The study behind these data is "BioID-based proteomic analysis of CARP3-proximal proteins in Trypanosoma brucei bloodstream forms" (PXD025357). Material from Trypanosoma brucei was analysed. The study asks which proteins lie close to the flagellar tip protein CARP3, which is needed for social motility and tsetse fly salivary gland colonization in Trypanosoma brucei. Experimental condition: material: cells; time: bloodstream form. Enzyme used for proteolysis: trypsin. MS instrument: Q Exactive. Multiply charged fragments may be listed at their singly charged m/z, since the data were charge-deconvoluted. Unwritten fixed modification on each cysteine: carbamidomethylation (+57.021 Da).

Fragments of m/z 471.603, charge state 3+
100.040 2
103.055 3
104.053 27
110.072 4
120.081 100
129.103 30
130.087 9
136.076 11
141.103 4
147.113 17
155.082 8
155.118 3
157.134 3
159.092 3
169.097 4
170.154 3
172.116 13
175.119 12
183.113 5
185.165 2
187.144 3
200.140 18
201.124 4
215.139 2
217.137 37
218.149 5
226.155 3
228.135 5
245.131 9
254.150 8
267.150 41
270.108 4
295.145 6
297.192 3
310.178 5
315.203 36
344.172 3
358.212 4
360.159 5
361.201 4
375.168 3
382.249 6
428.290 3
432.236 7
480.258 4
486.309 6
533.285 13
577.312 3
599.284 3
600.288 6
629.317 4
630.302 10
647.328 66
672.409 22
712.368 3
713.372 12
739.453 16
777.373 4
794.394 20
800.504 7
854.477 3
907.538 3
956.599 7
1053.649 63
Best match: MLDPGVKPFIPAK [confident]
Mods: none
Molecular formula: C67H109N15O16S
Intensity explained: 59%
Bonds covered: 9 of 12
From protein: Signal recognition particle 54 kDa protein (Tb11.02.3070, Q385M8)
Residues whose order the peaks leave open: M1-L2, G5-V6, P8-F9
Annotation: imm M at 104.053 | imm F at 120.081 | y1-H2O at 129.103 | y1-NH3 at 130.087 | int(PA-CO) at 141.103 | y1 at 147.113 | int(PG) at 155.082 | int(PA) at 169.097 | y2-H2O at 200.140 | y2-NH3 at 201.124 | a2 at 217.137 | y2 at 218.149 | int(KP) at 226.155 | b2 at 245.131 | int(PGV) at 254.150 | int(DPG) at 270.108 | y3-H2O at 297.192 | y3 at 315.203 | int(PFI) at 358.212 | b3 at 360.159 | int(PGVK) at 382.249 | y4 at 428.290 | int(KPFI) at 486.309 | y6 at 672.409 | y7 at 800.504 | y9 at 956.599 | y10 at 1053.649